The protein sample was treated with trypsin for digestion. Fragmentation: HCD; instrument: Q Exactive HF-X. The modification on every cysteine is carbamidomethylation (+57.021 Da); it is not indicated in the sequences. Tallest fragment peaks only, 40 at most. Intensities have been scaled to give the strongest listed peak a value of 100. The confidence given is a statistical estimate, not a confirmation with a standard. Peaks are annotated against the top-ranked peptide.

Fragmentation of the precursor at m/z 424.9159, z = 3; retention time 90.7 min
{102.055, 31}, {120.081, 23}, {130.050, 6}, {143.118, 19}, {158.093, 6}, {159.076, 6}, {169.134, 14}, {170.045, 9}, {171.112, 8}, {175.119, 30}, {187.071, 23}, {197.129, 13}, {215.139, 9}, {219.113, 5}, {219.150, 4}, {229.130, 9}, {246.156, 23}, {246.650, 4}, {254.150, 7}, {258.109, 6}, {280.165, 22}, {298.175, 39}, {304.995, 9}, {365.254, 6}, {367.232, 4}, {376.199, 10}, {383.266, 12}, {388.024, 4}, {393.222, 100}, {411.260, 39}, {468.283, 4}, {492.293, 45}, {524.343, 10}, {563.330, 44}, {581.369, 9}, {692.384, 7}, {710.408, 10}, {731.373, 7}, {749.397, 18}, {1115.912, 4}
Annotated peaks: y3 = 393.222; y4 = 492.293; y5 = 563.330; b3 = 298.175; b4 = 411.260; imm E = 102.055; y1 = 175.119; y2 = 246.156; internal-GE = 187.071; imm F = 120.081; b3-H2O = 280.165; internal-IG-CO = 143.118; y7 = 749.397; a2 = 169.134; b2 = 197.129; a4 = 383.266; b5 = 524.343; y3-NH3 = 376.199; b7 = 710.408; y2-NH3 = 229.130; b6 = 581.369; internal-TL = 215.139; internal-IG = 171.112; internal-GE-CO = 159.076; y1-NH3 = 158.093; internal-GEA = 258.109; internal-FA = 219.113; y4++ = 246.650
Candidates, best first: {"PVTLIGEAVFAR": "very strong"}
Chemical formula: C59H97N15O16; Calculated mass: 1271.7238 Da; Mass error: +1.6 ppm; Share of listed intensity explained: 89%; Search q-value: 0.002; Neutral mass: 1271.726 Da